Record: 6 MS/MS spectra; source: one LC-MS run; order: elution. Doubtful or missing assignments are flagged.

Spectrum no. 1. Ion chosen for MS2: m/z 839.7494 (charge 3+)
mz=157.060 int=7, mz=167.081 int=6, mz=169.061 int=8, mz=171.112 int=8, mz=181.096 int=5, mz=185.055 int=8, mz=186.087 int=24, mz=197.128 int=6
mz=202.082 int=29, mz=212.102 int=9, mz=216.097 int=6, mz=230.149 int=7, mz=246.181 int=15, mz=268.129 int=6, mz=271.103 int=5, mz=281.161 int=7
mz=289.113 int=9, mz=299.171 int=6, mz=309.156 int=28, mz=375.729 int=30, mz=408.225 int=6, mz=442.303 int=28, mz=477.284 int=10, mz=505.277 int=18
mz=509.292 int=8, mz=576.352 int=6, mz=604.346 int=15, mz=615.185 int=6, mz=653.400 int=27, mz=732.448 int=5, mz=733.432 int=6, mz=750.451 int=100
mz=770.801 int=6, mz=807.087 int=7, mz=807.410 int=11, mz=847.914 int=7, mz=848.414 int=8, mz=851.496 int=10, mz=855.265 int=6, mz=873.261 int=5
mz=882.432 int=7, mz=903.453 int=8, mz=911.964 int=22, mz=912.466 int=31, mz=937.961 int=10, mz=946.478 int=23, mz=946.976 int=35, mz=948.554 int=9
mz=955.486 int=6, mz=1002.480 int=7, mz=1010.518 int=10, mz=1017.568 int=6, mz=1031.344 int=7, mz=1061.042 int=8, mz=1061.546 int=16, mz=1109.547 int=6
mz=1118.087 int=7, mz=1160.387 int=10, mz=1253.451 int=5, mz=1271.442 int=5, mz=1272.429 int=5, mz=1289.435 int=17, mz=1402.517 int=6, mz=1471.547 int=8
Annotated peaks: y14 2+ at 807.410 | y17 2+ at 937.961 | y20 2+ at 1109.547 | b2 at 171.112 | b4 at 299.171 | y18-H3PO4 2+ at 946.478 | b4-H2O at 281.161 | y18-H3PO4 2+ iso1 at 946.976
Peptide candidates:
- LGGAVEDSSSPPSTLNLS(ph)GAHRKR picked at isotope +1, outside chance
- LGGAVEDSSSPPS(ph)TLNLSGAHRKR picked at isotope +1, outside chance
- LGGAVEDSSSPPST(ph)LNLSGAHRKR picked at isotope +1, outside chance
- LGGAVEDSSS(ph)PPSTLNLSGAHRKR picked at isotope +1, outside chance
The fragments leave the site open.
Precursor neutral mass: 2516.226 Da (M+1 peak)

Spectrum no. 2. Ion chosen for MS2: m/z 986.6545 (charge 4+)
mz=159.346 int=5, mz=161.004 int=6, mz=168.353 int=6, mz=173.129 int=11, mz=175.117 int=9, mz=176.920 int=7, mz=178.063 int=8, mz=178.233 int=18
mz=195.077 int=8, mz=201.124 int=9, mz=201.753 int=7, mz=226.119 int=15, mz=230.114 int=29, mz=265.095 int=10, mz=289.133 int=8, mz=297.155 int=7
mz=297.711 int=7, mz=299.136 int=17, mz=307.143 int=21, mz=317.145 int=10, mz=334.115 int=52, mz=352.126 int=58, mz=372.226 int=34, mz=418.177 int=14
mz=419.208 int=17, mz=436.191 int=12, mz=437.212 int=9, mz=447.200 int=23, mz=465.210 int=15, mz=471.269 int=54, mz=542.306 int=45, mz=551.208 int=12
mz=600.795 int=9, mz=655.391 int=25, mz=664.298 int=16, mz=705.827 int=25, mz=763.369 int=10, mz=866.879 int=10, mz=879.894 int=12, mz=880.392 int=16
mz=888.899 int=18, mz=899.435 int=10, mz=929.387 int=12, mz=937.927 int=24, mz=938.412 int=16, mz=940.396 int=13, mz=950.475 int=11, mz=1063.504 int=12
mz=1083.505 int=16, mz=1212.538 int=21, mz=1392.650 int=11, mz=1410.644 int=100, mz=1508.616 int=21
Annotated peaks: y2 at 307.143 | y3 at 436.191 | y4 at 551.208 | y5 at 664.298 | y6 at 763.369 | y9 at 1063.504 | y10 2+ at 600.795 | b2 at 230.114 | b3 at 317.145 | y2-H2O at 289.133 | y3-H2O at 418.177 | y16-H2O 2+ at 937.927 | y16-NH3 2+ at 938.412 | b3-H2O at 299.136
Peptide candidates:
- TQSIYDDKNHRES(ph)NS(ph)NQC(cam)VYAAHNSVVIDEC(cam)K picked at isotope +2, outside chance
- TQSIYDDKNHRES(ph)NSNQC(cam)VY(ph)AAHNSVVIDEC(cam)K picked at isotope +2, outside chance
- TQSIYDDKNHRESNS(ph)NQC(cam)VY(ph)AAHNSVVIDEC(cam)K picked at isotope +2, outside chance
- TQSIY(ph)DDKNHRES(ph)NSNQC(cam)VYAAHNSVVIDEC(cam)K picked at isotope +2, outside chance
The fragments leave the site open.
Precursor neutral mass: 3942.589 Da (M+2 peak)

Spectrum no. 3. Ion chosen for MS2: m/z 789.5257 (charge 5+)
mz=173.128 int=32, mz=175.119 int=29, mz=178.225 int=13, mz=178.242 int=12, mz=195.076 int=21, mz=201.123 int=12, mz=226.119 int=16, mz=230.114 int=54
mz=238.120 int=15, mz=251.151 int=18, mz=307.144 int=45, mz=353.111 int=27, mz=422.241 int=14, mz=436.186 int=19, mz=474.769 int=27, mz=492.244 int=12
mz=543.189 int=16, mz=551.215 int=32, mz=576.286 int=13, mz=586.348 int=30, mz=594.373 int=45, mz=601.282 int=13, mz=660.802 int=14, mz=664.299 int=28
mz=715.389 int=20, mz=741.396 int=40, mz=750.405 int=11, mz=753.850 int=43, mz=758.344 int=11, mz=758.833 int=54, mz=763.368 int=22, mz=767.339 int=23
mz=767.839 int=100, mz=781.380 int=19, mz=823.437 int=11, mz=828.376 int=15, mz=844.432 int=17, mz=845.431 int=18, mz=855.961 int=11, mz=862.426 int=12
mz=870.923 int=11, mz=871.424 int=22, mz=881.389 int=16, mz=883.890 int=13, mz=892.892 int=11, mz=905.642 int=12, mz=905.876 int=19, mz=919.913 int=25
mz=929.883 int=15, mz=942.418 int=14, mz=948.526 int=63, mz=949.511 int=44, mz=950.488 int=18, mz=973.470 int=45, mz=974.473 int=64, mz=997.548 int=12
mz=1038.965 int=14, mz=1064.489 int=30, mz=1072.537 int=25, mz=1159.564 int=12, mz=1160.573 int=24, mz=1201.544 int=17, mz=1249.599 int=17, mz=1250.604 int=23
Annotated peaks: nothing assigned
Peptide candidates: no peptide assigned
Precursor neutral mass: 3942.592 Da

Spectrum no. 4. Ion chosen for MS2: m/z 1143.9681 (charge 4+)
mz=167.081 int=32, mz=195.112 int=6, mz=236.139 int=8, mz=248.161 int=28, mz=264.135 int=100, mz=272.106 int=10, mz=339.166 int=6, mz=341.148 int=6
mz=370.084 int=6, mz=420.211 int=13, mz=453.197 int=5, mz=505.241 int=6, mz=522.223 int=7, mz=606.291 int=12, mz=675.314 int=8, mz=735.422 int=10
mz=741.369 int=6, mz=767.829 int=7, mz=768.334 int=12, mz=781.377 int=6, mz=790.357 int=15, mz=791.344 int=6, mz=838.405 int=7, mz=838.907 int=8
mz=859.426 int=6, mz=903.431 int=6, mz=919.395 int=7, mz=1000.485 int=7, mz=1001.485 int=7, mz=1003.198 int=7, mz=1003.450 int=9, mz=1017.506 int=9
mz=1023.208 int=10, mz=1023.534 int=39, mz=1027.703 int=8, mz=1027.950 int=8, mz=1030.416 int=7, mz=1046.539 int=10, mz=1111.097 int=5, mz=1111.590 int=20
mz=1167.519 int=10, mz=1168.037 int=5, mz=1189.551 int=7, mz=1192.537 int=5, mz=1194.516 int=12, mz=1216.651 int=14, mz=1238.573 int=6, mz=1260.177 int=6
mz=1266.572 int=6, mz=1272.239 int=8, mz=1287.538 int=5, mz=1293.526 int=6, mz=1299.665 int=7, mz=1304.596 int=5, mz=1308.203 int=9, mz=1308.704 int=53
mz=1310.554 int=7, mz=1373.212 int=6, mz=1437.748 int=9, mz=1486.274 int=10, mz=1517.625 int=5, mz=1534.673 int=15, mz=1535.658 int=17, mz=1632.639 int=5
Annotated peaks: y2 at 248.161 | y4 at 420.211 | y5 at 606.291 | y13 at 1632.639 | b3 at 370.084 | y6-H3PO4 at 675.314 | y10-H3PO4 at 1194.516 | y13-H3PO4 2+ at 767.829 | b3-H3PO4 at 272.106 | y13-H3PO4 2+ iso1 at 768.334
Peptide candidates:
- MAS(ph)PPPSGPPSAAHTPFHQS(ph)PVEEKSEPQDFQEDS(ph)WGDTK, outside chance
- MAS(ph)PPPSGPPSAAHT(ph)PFHQSPVEEKSEPQDFQEDS(ph)WGDTK, outside chance
- MAS(ph)PPPS(ph)GPPSAAHTPFHQSPVEEKSEPQDFQEDS(ph)WGDTK, outside chance
- MAS(ph)PPPSGPPS(ph)AAHTPFHQSPVEEKSEPQDFQEDS(ph)WGDTK, outside chance
The fragments leave the site open.
Precursor neutral mass: 4571.843 Da

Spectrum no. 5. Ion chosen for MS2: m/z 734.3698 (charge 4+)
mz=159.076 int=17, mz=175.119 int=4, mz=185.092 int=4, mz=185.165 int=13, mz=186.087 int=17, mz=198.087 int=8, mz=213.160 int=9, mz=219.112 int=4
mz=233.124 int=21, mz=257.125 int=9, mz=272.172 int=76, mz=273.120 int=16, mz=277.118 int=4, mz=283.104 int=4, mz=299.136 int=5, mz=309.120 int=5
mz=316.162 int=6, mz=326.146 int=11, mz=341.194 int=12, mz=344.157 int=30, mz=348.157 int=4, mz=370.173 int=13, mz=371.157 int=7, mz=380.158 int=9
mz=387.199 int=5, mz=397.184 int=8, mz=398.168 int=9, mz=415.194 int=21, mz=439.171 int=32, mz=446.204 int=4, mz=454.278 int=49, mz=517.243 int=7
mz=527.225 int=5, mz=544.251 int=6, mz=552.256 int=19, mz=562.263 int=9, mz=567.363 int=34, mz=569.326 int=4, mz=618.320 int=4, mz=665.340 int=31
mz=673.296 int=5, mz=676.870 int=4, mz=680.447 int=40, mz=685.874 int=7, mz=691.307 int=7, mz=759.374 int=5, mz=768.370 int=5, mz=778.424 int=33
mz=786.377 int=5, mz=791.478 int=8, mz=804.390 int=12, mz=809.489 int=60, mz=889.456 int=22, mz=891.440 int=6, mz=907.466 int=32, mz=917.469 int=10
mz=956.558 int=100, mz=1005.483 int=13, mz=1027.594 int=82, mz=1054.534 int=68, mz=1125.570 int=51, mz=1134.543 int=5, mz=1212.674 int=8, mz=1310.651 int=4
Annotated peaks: nothing assigned
Peptide candidates: unassigned
Precursor neutral mass: 2933.450 Da

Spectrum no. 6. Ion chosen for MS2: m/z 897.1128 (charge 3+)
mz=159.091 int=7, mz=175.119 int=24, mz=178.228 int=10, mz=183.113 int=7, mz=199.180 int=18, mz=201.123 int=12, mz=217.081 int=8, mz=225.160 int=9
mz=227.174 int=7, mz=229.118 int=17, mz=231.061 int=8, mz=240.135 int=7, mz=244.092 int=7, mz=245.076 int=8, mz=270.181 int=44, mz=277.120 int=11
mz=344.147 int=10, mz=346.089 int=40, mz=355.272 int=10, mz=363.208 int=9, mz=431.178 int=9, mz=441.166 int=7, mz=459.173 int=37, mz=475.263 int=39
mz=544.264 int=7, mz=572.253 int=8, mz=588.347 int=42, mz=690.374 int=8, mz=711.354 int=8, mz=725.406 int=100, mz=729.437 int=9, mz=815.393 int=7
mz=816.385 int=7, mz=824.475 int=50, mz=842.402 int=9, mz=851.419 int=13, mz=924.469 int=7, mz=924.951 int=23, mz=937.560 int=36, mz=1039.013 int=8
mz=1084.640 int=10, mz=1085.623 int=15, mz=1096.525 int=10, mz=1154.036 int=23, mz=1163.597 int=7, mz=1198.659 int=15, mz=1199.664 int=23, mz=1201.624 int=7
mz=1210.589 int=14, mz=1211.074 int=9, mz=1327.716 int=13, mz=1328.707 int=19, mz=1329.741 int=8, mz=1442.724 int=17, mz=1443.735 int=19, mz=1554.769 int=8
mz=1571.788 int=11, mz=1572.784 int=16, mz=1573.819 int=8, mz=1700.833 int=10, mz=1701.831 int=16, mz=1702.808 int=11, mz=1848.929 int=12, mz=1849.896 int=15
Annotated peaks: y1 at 175.119 | y4 at 475.263 | y5 at 588.347 | y6 at 725.406 | y6 2+ at 363.208 | y7 at 824.475 | y8 at 937.560 | y9 at 1084.640 | y10 at 1199.664 | y11 at 1328.707 | y12 at 1443.735 | y13 at 1572.784 | y14 at 1701.831 | y14 2+ at 851.419 | y15 at 1848.929 | y15 2+ at 924.951 | y17 2+ at 1039.013 | y18 2+ at 1096.525 | y19 2+ at 1154.036 | y20 2+ at 1210.589 | b3 at 270.181 | y13-H2O at 1554.769 | y14-H2O 2+ at 842.402 | LS-H2O internal at 183.113 | LS internal at 201.123 | FE internal at 277.120 | IDD internal at 344.147 | DDD internal at 346.089 | IDDD internal at 459.173
Peptide candidates:
- VGIIDDDIFEEDEN(deam)FLVHLSNVR, probable
Precursor error: +9.2 ppm
Intensity explained: 67%
Cleavages seen: 17 of 22
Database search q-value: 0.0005
Precursor neutral mass: 2688.317 Da
Residues the ladder does not order: V1-I3, D7-I8, S20-V22

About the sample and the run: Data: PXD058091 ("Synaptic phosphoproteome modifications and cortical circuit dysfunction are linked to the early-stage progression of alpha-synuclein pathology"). The sample derives from Mus musculus. Conditions of this sample: strain: C57; material: sensorimotor cortex homogenate; treatment: monomeric alpha-synuclein (control); time: 3 months post-injection; extract: phosphopeptide enrichment (PolyMAC). The peptides come from proteins digested with trypsin. Acquired on Orbitrap Fusion Lumos with HCD.